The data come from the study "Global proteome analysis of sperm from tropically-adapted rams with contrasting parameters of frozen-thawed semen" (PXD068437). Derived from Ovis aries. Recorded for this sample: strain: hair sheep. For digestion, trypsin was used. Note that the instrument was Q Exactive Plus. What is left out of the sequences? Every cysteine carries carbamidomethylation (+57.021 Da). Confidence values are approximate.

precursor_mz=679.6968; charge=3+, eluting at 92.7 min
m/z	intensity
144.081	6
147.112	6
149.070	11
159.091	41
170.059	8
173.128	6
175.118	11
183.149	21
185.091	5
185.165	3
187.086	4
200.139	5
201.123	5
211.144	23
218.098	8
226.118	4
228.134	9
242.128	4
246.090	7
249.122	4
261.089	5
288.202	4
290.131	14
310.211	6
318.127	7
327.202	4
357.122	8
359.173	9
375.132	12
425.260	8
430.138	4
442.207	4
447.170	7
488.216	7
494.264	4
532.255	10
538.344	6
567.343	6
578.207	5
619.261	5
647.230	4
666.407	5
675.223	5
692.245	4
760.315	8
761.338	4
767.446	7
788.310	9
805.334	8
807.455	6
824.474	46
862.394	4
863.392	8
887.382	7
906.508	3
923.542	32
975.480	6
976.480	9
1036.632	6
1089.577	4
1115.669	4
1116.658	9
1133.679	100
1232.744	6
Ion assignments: 175.12 [y(1) +R] | 288.20 [y(2) +L] | 425.26 [y(3) +H] | 538.34 [y(4) +I] | 666.41 [y(5) +Q] | 767.45 [y(6) +T] | 824.47 [y(7) +G] | 923.54 [y(8) +V] | 1036.63 [y(9) +L] | 1133.68 [y(10) +P] | 567.34 [y(10)^2] | 1232.74 [y(11) +V] | 318.13 [b(2) +WM] | 447.17 [b(3) +E] | 578.21 [b(4) +M] | 692.25 [b(5) +N] | 805.33 [b(6) +L] | 807.46 [y(7)-NH3] | 906.51 [y(8)-NH3] | 1115.67 [y(10)-H2O] | 1116.66 [y(10)-NH3] | 675.22 [b(5)-NH3] | 788.31 [b(6)-NH3] | 887.38 [b(7)-NH3] | 290.13 [a(2)] | 183.15 [int(PL-CO)] | 200.14 [int(NL-CO)] | 211.14 [int(PL)] | 228.13 [int(NL)] | 246.09 [int(MN)] | 261.09 [int(ME)] | 310.21 [int(LVP)] | 327.20 [int(NLV)] | 357.12 [int(EMN-H2O)] | 359.17 [int(MNL)] | 375.13 [int(EMN)] | 488.22 [int(EMNL)] | 159.09 [imm(W)]
Suggested sequence: WMEMNLVPLVGTQIHLR (99%)
Modified residues: none
Molecular formula: C92H149N25O23S2
Calculated monoisotopic mass: 2036.0700 Da
Share of listed intensity explained: 77%
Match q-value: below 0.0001
Order not shown by the fragments: W1-M2